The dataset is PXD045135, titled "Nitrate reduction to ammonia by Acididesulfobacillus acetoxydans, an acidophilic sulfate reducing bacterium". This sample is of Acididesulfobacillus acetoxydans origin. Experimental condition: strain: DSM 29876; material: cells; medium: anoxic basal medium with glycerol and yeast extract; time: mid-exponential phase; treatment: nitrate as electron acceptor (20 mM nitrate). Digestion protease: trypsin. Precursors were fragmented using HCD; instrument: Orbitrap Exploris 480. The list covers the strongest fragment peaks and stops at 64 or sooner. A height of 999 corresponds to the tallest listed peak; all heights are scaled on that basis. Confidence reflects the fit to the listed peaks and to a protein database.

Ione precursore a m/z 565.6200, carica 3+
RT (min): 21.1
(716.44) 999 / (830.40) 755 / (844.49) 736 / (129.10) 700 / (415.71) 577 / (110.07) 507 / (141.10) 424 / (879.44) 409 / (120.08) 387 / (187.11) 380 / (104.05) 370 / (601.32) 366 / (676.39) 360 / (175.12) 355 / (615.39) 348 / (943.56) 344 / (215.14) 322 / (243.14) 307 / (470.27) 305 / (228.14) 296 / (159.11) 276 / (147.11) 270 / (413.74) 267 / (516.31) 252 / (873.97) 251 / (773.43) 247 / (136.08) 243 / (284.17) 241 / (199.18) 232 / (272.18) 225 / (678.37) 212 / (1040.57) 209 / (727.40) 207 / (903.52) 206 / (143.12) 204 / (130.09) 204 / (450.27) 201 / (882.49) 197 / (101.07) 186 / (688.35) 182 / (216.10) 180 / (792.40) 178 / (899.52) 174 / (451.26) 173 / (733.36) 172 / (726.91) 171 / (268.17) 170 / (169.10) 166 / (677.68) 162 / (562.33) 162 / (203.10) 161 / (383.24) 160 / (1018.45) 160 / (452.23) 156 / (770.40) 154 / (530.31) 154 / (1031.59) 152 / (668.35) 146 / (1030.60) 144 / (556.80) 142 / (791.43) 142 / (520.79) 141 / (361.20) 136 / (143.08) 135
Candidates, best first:
#1 KNNLMSQSDFFVHK (confidence 0.99)
Molecular formula: C75H115N21O22S
Precursor error: +8.0 ppm
Share of listed intensity explained: 28%
Bond coverage: 10 of 13
Species: Acididesulfobacillus acetoxydans
Order taken from the database: K1-L4
Annotation:
ion	m/z
y1	147.11
y2	284.17
y3	383.24
y4	530.31
y6	792.40
y7	879.44
b4	470.27
b5	601.32
b6	688.35
b8++	452.23
b9	1018.45
y1-H2O	129.10
y1-NH3	130.09
imm(Q)	101.07
imm(M)	104.05
imm(H)	110.07
imm(F)	120.08